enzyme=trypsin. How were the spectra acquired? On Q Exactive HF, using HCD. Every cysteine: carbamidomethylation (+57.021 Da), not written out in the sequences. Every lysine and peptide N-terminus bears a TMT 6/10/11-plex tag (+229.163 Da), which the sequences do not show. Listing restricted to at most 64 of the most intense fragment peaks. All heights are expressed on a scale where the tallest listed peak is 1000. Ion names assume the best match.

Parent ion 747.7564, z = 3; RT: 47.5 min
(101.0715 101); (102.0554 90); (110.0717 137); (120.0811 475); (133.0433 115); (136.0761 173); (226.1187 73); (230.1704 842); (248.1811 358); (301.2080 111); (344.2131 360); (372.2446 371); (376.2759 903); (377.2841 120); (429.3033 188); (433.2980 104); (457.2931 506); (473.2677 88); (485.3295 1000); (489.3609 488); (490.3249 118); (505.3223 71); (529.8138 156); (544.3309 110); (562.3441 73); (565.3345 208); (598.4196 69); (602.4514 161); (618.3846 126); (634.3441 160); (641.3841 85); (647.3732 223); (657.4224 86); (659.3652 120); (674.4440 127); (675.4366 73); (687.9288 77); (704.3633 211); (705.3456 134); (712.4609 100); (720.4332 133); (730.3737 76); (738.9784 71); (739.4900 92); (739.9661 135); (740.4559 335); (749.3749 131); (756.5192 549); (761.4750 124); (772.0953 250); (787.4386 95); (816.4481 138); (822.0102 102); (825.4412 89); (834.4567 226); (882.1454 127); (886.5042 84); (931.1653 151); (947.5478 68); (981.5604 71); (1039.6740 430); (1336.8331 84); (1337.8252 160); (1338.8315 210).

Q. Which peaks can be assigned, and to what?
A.
| m/z | ion |
|---|---|
| 376.28 | y1 +K |
| 489.36 | y2 +L |
| 674.44 | y4 +GQ |
| 761.48 | y5 +S |
| 981.56 | y7 +GY |
| 529.81 | b7^2 |
| 565.33 | b8^2 +A |
| 659.37 | b10^2 +MG |
| 101.07 | imm Q |
| 136.08 | imm Y |
| 230.17 | tag ion |

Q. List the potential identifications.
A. RPDLYALAMGYSGQLK (prob. 98%)
Probable second peptide in the scan: NLPSVPGLLK, 2+, precursor 748.49. Ions: b4 641.38, b5 740.46, y5 756.52, y8 1039.67